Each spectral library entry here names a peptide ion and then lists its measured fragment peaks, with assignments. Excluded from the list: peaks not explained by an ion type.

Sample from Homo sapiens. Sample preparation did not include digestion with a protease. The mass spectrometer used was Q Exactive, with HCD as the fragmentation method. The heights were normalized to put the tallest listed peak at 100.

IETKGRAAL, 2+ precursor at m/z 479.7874
74.061 38 imm. T
84.045 14 imm. E-H2O
84.081 23 imm. K-NH3
86.097 100 imm. L/I
102.055 12 imm. E
132.102 13 y1+
215.139 54 a2+
243.134 50 b2+
349.719 8 y7-H2O++
358.724 65 y7++
405.239 9 b8-H2O++
414.240 51 b8++
423.246 37 y8++
470.786 24 prec-H2O++
471.277 14 prec-NH3++
487.299 40 y5+
615.393 26 y6+
716.441 86 y7+
827.471 7 b8+
845.484 19 y8+
How sure: very high, 99%

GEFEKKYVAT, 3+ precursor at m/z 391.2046
84.045 42 imm. E-H2O
84.081 33 imm. K-NH3
102.055 65 y1-H2O+
120.066 100 y1+
120.081 71 imm. F
136.076 31 imm. Y
159.076 93 a2+
173.092 18 y2-H2O+
187.071 53 b2+
191.103 11 y2+
334.140 5 b3+
360.189 13 b6++
385.203 11 prec-H2O+++
462.271 15 int. KYVA
484.265 11 y8-H2O++
493.272 23 y8++
709.429 5 y6+
How sure: very high, 99%